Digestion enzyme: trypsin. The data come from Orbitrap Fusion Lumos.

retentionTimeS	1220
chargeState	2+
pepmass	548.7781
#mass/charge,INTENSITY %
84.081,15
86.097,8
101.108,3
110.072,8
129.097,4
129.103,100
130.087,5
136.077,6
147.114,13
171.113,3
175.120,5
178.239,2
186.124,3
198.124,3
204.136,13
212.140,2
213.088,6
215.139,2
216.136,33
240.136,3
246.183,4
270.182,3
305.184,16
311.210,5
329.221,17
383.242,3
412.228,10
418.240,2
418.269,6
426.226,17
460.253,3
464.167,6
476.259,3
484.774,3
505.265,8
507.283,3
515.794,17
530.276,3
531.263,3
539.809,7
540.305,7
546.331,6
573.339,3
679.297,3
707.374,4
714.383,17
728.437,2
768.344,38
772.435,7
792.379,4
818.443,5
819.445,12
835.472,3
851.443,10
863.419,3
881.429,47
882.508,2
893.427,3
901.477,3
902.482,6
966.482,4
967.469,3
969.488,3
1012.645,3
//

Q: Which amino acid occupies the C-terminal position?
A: Lysine, written K.

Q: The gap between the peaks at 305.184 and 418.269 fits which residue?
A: For a gap of 113.085, the match is leucine or isoleucine (L/I), with residue mass 113.084.

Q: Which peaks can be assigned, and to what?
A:
147.114: y1 +K
204.136: y2 +G
305.184: y3 +T
418.269: y4 +I
546.331: y5 +Q
768.344: y6 +C[Cysteinyl]
881.429: y7 +I
505.265: y8^2 +K
216.136: b2 +SK
329.221: b3 +I
679.297: b5 +C[Cysteinyl]Q
792.379: b6 +I
893.427: b7 +T
129.103: y1-H2O
130.087: y1-NH3
186.124: y2-H2O
863.419: y7-H2O
198.124: b2-H2O
311.210: b3-H2O
215.139: int(IT)
464.167: int(IC[Cysteinyl]Q)
84.081: imm K-NH3
86.097: imm L/I
101.108: imm K

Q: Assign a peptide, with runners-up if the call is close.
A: SKIC[Cysteinyl]QITGK (high)